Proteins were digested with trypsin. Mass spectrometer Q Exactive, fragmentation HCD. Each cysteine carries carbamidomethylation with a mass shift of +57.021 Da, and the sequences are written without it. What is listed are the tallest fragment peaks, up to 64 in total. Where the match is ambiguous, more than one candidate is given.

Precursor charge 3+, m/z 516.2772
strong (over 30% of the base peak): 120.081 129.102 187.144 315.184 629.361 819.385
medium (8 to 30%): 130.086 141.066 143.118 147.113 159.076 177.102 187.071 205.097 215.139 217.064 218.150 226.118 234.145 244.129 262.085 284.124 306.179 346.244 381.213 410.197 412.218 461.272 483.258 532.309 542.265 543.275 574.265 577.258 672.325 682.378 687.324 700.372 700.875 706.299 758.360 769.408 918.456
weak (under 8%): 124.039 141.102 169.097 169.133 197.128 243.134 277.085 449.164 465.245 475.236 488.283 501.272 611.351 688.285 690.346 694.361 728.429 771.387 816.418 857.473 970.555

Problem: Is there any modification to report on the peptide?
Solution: Negative.

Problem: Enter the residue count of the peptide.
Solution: 14 amino acid residues.

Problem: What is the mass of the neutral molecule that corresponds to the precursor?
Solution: By the relation M = (m/z − 1.00728) × 3, M is 1545.810 Da.

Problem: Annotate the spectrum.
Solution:
147.113: y1
218.150: y2
346.244: y3
461.272: y4
532.309: y5
629.361: y6
315.184: y6++
728.429: y7
857.473: y8
970.555: y9
700.372: y13++
205.097: b2
449.164: b4
577.258: b5
690.346: b6
819.385: b7
410.197: b7++
918.456: b8
129.102: y1-H2O
130.086: y1-NH3
611.351: y6-H2O
306.179: y6-H2O++
177.102: a2
141.102: int(PA-CO)
159.076: int(GE-CO)
169.097: int(PA)
169.133: int(VP-CO)
187.071: int(GE)
197.128: int(VP)
215.139: int(LE-CO)
243.134: int(LE)
244.129: int(DK)
284.124: int(PAD)
412.218: int(PADK)
483.258: int(PADKA)
120.081: immonium F
700.875: y13++ M+1

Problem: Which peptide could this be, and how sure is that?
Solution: FGEDKLEVPADKAK
Conf.: 99%

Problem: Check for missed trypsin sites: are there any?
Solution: 2 (after K5 and K12).